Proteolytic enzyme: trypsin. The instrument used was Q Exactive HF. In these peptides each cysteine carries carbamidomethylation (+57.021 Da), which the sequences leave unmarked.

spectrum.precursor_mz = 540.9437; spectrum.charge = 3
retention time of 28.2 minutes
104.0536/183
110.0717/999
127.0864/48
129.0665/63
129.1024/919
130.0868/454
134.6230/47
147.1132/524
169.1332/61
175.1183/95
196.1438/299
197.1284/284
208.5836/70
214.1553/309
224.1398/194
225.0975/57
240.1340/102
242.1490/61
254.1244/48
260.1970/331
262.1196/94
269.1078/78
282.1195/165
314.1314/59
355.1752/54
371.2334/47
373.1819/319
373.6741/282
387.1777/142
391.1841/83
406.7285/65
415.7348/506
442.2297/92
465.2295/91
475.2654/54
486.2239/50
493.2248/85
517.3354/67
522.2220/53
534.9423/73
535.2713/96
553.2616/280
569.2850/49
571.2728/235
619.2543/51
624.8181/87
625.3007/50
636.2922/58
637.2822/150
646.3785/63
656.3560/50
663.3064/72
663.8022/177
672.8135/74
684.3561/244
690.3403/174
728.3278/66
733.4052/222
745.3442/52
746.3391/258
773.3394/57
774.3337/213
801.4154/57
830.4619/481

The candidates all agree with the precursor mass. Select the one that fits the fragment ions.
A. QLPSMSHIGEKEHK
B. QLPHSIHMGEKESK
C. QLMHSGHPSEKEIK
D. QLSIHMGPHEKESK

Answer: C, QLMHSGHPSEKEIK. Matching the b and y ions to the spectrum gives 4 for A, 3 for B, 10 for C and 3 for D.

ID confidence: confident, 99%
Annotated peaks:
mz,ion
110.07,imm H
129.10,y_1-H2O
147.11,y_1
415.73,y_7++
830.46,y_7
130.09,y_1-NH3
260.20,y_2
214.16,a_2
684.36,int(PSEKEI)
571.27,int(PSEKE)
733.41,y_6
774.33,b_7-NH3
224.14,b_2-H2O
104.05,imm M
690.34,y_12++
282.12,int(HSG)
637.28,b_6-NH3
387.18,b_7-H2O++
535.27,parent-NH3+++
442.23,int(PSEK)
624.82,y_11++
493.22,b_4-NH3
269.11,int(MH)
534.94,parent-H2O+++
517.34,y_4
406.73,y_7-H2O++
646.38,y_5
242.15,b_2
636.29,b_6-H2O
225.10,int(HS)
355.18,b_3-H2O
475.27,y_8-H2O++
371.23,y_3-H2O